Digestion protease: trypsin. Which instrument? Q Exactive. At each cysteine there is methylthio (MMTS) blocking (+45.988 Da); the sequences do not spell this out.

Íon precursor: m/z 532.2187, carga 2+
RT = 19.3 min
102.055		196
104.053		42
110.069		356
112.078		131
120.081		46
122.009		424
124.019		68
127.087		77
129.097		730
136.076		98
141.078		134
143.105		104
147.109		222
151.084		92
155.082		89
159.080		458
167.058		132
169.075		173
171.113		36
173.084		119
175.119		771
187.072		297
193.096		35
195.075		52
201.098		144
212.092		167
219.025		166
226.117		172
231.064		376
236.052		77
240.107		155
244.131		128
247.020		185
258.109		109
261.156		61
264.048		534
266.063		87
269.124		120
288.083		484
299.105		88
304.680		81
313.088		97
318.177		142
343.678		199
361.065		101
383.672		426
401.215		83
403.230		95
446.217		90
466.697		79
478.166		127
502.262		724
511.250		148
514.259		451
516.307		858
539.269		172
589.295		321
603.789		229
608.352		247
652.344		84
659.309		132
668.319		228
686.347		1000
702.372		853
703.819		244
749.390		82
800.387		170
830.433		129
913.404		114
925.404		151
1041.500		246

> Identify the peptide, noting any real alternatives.
CNNPSPSGGGK
Match confidence: high, 99%

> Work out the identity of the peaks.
{"261.156": "y(3) +GGK", "318.177": "y(4) +G", "502.262": "y(6) +PS", "589.295": "y(7) +S", "686.347": "y(8) +P", "343.678": "y(8)^2", "800.387": "y(9) +N", "264.048": "b(2) +CN", "244.131": "y(3)-17", "247.020": "b(2)-17", "361.065": "b(3)-17", "122.009": "a(1)", "236.052": "a(2)"}

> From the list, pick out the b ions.
b2.

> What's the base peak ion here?
m/z: 686.347 | Ion: y(8) | Description: the last 8 residues (PSPSGGGK), charge 1+